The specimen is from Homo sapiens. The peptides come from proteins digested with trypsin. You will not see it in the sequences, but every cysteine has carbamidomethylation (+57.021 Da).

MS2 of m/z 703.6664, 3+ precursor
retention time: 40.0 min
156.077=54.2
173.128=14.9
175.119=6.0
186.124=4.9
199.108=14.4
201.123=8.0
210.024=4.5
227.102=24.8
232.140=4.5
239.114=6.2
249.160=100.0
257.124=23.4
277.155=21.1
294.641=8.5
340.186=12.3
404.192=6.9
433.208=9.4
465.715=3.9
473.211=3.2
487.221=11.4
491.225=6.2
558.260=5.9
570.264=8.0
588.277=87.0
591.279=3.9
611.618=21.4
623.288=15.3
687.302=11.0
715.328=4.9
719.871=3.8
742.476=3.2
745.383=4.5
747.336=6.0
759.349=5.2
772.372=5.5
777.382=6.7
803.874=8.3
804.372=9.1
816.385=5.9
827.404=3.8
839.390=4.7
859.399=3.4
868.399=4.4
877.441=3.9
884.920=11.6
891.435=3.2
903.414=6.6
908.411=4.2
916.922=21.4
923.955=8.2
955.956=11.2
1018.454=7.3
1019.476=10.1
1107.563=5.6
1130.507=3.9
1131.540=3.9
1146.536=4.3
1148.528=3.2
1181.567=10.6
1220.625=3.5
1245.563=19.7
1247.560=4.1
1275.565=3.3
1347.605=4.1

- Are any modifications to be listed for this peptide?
  Yes, it bears oxidation on M6.

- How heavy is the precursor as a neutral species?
  2107.977 Da; that is (m/z − 1.00728) times 3.

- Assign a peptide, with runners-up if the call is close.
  {"YLPELM[Oxidation]AEKDSLDPSFTH": 0.99}

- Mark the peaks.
  156.08 (y1), 173.13 (internal SL-CO), 199.11 (internal PE-CO), 201.12 (internal SL), 227.10 (internal PE), 239.11 (y2-H2O), 249.16 (a2), 257.12 (y2), 277.16 (b2), 294.64 (y5^2+), 340.19 (internal LPE), 404.19 (y3), 433.21 (internal PSFT), 473.21 (y4-H2O), 487.22 (internal PELM[Oxidation]), 491.23 (y4), 558.26 (internal PELM[Oxidation]A), 570.26 (y5-H2O), 588.28 (y5), 611.62 (y16^3+), 687.30 (internal PELM[Oxidation]AE), 715.33 (y13-CH4SO^2+), 747.34 (y13^2+), 803.87 (y14^2+), 804.37 (y14^2+ isotope), 816.39 (y7), 859.40 (y15-H2O^2+), 868.40 (y15^2+), 884.92 (y16-CH4SO^2+), 903.41 (y8), 908.41 (y16-NH3^2+), 916.92 (y16^2+), 1018.45 (y9), 1146.54 (y10), 1275.57 (y11)